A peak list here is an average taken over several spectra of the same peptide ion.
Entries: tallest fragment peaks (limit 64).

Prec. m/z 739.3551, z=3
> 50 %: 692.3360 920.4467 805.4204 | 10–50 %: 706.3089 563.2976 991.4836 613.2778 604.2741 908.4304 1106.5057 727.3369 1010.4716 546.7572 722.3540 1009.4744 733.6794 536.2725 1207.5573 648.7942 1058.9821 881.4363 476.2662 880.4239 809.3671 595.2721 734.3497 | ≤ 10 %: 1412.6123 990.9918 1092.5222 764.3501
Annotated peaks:
476.27: y4+
536.27: b5+
546.76: b9-H2O++
563.30: y5+
595.27: y11-H2O++
613.28: b10++
648.79: b11++
692.34: y6+
706.31: b12++
722.35: b6+
805.42: y7+
880.42: a7+
881.44: a7+ isotope
908.43: b7+
920.45: y8+
991.48: y9+
1009.47: b8+
1010.47: b8+ isotope
1058.98: y18++
1092.52: b9-H2O+
1106.51: y10+
1207.56: y11+
Potential peptides:
1) VGELHWWTTDADLESELSK	0.99
Monoisotopic mass: 2215.0433 Da; Bonds covered: 12 of 18; Residues whose order the peaks leave open: G2-H5, E16-K19

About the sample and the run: In terms of species, the sample is from Zea mays. Acquired with CID fragmentation.